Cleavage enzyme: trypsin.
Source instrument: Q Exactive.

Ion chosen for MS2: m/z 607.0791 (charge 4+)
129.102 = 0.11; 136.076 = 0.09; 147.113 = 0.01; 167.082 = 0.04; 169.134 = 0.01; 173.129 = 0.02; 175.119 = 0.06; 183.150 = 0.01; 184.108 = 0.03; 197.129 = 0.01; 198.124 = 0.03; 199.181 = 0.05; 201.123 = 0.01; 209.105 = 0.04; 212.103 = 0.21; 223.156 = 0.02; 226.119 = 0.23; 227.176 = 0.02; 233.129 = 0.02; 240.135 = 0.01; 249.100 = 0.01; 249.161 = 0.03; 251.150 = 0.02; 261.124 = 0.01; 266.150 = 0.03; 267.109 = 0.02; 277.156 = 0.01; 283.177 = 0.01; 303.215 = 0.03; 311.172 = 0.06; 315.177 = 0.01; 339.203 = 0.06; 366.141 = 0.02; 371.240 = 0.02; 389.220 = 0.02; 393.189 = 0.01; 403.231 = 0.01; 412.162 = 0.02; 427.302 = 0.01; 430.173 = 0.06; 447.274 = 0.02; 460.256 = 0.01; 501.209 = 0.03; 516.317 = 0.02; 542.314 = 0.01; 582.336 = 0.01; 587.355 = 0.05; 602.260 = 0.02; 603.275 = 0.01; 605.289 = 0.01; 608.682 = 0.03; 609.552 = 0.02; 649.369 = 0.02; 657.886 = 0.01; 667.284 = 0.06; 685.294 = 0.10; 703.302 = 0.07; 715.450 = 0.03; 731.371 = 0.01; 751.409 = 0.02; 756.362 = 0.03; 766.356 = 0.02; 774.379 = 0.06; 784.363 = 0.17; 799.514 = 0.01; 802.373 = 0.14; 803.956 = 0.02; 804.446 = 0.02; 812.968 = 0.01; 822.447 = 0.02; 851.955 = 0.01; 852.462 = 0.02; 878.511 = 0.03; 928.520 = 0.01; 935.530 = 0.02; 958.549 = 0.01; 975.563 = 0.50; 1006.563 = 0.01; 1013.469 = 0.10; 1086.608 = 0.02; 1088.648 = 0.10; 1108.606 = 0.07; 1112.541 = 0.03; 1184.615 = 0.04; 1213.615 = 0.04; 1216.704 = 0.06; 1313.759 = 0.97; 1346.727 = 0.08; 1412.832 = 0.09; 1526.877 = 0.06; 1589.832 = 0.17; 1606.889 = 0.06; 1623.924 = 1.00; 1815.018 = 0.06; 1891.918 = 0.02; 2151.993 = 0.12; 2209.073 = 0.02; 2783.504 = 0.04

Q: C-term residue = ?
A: Arginine, i.e. R.

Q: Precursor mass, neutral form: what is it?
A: Neutral mass: 2424.287 Da; formula: (m/z − 1.00728) × 4.

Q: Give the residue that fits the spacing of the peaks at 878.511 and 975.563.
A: Here the gap is 97.052, a match for proline (P) with its residue mass of 97.053.

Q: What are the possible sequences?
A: YEHATTVPNVPQIPYKALVER, near certain

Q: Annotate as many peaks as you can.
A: 136.076 is imm. Y, 169.134 is internal-VP-CO, 173.129 is internal-TV-CO, 175.119 is y1, 184.108 is internal-PN-CO, 197.129 is internal-VP, 198.124 is internal-PQ-CO, 201.123 is internal-TV, 209.105 is internal-HA, 212.103 is internal-PN, 226.119 is internal-PQ, 233.129 is internal-PY-CO, 249.100 is internal-EH-H2O, 261.124 is internal-PY, 267.109 is internal-EH, 311.172 is internal-VPN, 339.203 is internal-PQI, 389.220 is internal-PYK, 403.231 is y3, 412.162 is b3-H2O, 430.173 is b3, 460.256 is internal-PYKA, 501.209 is b4, 516.317 is y4, 587.355 is y5, 602.260 is b5, 608.682 is y16^3+, 649.369 is internal-PNVPQI, 685.294 is b6-H2O, 703.302 is b6, 715.450 is y6, 774.379 is a7, 784.363 is b7-H2O, 802.373 is b7, 803.956 is y14-NH3^2+, 878.511 is y7, 958.549 is y8-NH3, 975.563 is y8, 1013.469 is b9, 1088.648 is y9, 1112.541 is b10, 1216.704 is y10, 1313.759 is y11, 1412.832 is y12, 1526.877 is y13, 1606.889 is y14-NH3, 1623.924 is y14